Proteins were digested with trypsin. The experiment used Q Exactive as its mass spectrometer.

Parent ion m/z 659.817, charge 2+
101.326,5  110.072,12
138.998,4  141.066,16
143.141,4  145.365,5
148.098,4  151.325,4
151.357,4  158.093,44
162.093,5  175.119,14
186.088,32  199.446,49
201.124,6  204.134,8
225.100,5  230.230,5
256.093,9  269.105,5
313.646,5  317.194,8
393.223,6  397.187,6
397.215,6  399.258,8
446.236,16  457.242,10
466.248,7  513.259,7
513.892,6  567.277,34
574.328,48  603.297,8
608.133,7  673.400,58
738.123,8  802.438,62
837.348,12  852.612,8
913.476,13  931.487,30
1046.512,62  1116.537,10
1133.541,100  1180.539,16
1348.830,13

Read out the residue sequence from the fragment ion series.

Precursor m/z 659.817, charge 2+, neutral mass 1317.619 Da.

y-ion ladder, read starting at the C-terminus, from H2O plus a proton (19.018):
y1 175.119: +156.101 = R
y3 317.194: +142.075 = perhaps A + A
y4 446.236: +129.042 = E
y5 574.328: +128.092 = K
y6 673.400: +99.072 = V
y7 802.438: +129.038 = E
y8 931.487: +129.049 = E
y9 1046.512: +115.025 = D
y10 1133.541: +87.029 = S
MH+ minus the last y ion: 185.09 = a gap that could be A + N, or G + Q

Combined: [185.09 Da]SDEEVKE[142.075 Da]R. These steps give only the mass of each gap.

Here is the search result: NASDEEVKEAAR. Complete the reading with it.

185.09: NA, 185.080 by calculation
142.075: AA, 142.074 by calculation
The whole peptide comes to 1317.616 Da, against 1317.619 measured.

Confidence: 99%
Peak labels: 1133.541 [y10]; 802.438 [y7]; 1046.512 [y9]; 673.400 [y6]; 574.328 [y5]; 158.093 [a2]; 567.277 [y10++]; 186.088 [b2]; 931.487 [y8]; 446.236 [y4]; 175.119 [y1]; 913.476 [y8-H2O]; 457.242 [y8-H2O++]; 256.093 [b3-NH3]; 317.194 [y3]; 466.248 [y8++]